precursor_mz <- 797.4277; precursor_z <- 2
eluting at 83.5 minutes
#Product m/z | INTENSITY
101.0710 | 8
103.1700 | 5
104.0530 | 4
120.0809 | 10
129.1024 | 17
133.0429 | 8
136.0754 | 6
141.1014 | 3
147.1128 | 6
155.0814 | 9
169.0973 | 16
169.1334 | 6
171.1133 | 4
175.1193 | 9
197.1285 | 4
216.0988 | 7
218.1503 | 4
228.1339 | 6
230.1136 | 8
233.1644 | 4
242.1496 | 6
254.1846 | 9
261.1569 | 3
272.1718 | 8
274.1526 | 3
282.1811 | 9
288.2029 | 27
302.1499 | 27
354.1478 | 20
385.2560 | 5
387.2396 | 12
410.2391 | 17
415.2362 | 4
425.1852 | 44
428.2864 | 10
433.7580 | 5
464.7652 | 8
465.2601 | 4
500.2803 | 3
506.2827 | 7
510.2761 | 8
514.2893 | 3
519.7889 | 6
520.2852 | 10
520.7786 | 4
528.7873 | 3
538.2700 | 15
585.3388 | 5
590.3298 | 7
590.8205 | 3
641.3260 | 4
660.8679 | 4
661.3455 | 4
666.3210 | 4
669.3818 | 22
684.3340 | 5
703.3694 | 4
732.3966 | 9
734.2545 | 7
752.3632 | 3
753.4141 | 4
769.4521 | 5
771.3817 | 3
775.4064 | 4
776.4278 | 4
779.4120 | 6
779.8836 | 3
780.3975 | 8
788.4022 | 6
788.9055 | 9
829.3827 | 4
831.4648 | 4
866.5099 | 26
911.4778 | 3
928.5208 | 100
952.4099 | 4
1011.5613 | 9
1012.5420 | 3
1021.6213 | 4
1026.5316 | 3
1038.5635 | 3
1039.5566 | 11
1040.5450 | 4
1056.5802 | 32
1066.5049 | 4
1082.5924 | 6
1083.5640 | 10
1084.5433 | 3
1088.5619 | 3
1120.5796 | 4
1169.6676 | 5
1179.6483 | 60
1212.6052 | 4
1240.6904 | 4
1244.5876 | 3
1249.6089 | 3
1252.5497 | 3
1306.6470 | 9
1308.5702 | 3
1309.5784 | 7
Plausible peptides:
#1 C(pyrocam)IPAIQPVSNKDLR (75%)
Measured neutral mass: 1592.841 Da
Labelled peaks:
| m/z | ion |
|---|---|
| 101.0710 | imm Q |
| 141.1014 | int(PA-CO) |
| 169.0973 | int(PA) |
| 169.1334 | int(PV-CO) |
| 175.1193 | y1 |
| 197.1285 | int(PV) |
| 242.1496 | int(IQ) |
| 282.1811 | int(IPA) |
| 288.2029 | y2 |
| 354.1478 | b3 |
| 410.2391 | int(PAIQ) |
| 425.1852 | b4 |
| 464.7652 | y8(2+) |
| 510.2761 | a5 |
| 519.7889 | y9-H2O(2+) |
| 520.2852 | y9-NH3(2+) |
| 528.7873 | y9(2+) |
| 538.2700 | b5 |
| 585.3388 | y10(2+) |
| 641.3260 | int(PVSNKD) |
| 660.8679 | y12-NH3(2+) |
| 666.3210 | b6 |
| 669.3818 | y12(2+) |
| 732.3966 | y6 |
| 788.9055 | p-NH3(2+) |
| 831.4648 | y7 |
| 928.5208 | y8 |
| 1038.5635 | y9-H2O |
| 1039.5566 | y9-NH3 |
| 1056.5802 | y9 |
| 1169.6676 | y10 |
| 1240.6904 | y11 |
| 1306.6470 | b12 |

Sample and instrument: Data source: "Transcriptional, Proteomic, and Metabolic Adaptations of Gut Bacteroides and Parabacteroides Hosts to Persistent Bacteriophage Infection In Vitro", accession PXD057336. Enzymatic digestion was performed using trypsin. MS/MS on Orbitrap Exploris 480, fragmentation by HCD.